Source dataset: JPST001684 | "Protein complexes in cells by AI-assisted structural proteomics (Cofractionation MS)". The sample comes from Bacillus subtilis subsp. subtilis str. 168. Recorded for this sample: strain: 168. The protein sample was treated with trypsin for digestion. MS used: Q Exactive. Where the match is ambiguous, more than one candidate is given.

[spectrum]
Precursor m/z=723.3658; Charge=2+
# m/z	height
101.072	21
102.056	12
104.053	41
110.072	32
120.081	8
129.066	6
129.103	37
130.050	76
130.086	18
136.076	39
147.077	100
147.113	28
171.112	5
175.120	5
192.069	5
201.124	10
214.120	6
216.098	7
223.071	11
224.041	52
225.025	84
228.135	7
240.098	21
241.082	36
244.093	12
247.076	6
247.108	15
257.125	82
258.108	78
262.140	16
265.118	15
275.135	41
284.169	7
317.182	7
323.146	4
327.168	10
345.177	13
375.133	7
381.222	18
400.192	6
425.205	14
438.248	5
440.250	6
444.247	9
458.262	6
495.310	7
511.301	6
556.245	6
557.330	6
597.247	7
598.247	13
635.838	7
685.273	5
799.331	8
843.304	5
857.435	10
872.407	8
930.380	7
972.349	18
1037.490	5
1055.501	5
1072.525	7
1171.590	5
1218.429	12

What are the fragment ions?
101.072 (Imm-Q), 102.056 (Imm-E), 129.066 (y1-H2O), 130.050 (y1-NH3), 147.077 (y1), 171.112 (b2), 214.120 (internal GGV), 216.098 (internal TGG), 257.125 (y2-H2O), 258.108 (y2-NH3), 275.135 (y2), 317.182 (a4), 327.168 (b4-H2O), 345.177 (b4), 440.250 (b5-H2O), 458.262 (b5), 557.330 (b6), 857.435 (b9), 1055.501 (b12-NH3), 1072.525 (b12), 1171.590 (b13)

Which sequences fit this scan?
IGSSLVGNETGGVQQ (99%)

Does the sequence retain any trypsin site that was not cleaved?
Missed cleavages: none.

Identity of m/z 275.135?
m/z 275.135 represents y2, namely the last 2 residues (QQ), charge 1+.